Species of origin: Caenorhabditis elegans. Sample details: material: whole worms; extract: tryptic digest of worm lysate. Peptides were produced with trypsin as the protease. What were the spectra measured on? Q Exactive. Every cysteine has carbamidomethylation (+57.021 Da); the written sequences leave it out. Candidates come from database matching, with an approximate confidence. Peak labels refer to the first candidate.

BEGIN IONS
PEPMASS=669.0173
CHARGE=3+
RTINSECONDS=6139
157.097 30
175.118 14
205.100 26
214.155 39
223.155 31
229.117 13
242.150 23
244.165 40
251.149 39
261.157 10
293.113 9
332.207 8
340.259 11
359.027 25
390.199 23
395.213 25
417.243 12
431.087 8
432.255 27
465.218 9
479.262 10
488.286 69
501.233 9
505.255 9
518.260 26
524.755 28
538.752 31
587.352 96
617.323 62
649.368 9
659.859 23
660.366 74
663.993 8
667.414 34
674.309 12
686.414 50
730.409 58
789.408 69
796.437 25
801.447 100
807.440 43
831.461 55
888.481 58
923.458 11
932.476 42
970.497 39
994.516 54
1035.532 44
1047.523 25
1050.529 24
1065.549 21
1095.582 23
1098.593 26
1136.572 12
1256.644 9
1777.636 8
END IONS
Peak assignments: 432.26 = y3 +REK | 660.37 = y5 +LD | 789.41 = y6 +E | 395.21 = y6^2 | 888.48 = y7 +V | 1035.53 = y8 +F | 251.15 = b2 +HL | 479.26 = b4 +VE | 649.37 = b6 +IG | 807.44 = b8 +TG | 970.50 = b9 +Y | 332.21 = b3-H2O | 223.16 = a2
Proposed peptide: HLVEIGTGYFVELDREK [firm, 99%]
Modifications: none
Chemical formula: C91H141N23O28
Monoisotopic mass: 2004.0316 Da
Matched intensity: 28%
Cleavages seen: 9 of 16
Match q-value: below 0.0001
Observed mass: 2004.030 Da
Residues the ladder does not order: H1-L2, V3-E4, I5-G6, T7-G8, L13-D14, R15-K17
Apparently also in the isolation window: TCHKFPTGFMDVVAIER, 3+, precursor 670.00. Ions: 175.12 = y1 | 417.24 = y3 | 587.35 = y5 | 674.31 = b5 | 686.41 = y6 | 801.45 = y7 | 1136.57 = y10